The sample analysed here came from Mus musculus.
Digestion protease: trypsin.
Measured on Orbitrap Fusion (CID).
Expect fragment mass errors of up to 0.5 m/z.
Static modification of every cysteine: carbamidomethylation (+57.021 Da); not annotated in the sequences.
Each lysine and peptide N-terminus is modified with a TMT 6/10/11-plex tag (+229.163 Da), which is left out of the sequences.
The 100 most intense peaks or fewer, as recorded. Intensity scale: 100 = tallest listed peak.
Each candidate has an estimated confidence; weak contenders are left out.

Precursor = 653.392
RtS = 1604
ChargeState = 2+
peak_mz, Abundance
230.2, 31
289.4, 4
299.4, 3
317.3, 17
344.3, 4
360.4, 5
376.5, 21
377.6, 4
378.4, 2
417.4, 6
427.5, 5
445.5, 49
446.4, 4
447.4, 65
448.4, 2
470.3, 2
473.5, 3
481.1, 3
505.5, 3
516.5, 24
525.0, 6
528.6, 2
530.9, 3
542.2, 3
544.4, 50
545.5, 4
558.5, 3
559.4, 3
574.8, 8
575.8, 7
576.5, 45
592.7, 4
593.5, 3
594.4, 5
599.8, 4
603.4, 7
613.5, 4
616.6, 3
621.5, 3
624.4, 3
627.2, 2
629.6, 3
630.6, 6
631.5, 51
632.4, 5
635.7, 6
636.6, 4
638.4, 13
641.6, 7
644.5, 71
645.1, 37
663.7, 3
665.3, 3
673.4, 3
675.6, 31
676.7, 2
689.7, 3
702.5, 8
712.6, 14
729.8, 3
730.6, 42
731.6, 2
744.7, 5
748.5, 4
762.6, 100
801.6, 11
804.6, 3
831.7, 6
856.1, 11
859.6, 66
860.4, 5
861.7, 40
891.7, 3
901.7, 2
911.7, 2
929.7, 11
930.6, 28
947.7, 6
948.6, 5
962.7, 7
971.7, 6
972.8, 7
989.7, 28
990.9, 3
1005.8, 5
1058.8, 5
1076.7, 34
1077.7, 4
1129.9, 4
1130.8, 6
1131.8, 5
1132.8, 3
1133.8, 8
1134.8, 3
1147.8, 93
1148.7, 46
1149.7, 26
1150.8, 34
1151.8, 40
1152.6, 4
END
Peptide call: SQVSVEAK (99%)
Modifications: only the fixed ones; Molecular formula: C51[13C]8H102N12[15N]2O18; Intensity explained: 56%; Bonds covered: 7 of 7; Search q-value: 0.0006; Observed mass: 1304.769 Da
Interpreted peaks: 289.4: a1, 317.3: b1, 376.5: y1, 377.6: y1 13C, 417.4: a2, 445.5: b2, 446.4: b2 13C, 447.4: y2, 448.4: y2 13C, 516.5: a3, 544.4: b3, 545.5: b3 13C, 576.5: y3, 613.5: b4-H2O, 631.5: b4, 632.4: b4 13C, 644.5: p-H2O++, 675.6: y4, 676.7: y4 13C, 712.6: b5-H2O, 730.6: b5, 731.6: b5 13C, 762.6: y5, 831.7: a6, 859.6: b6, 861.7: y6, 930.6: b7, 971.7: y7-H2O, 989.7: y7, 990.9: y7 13C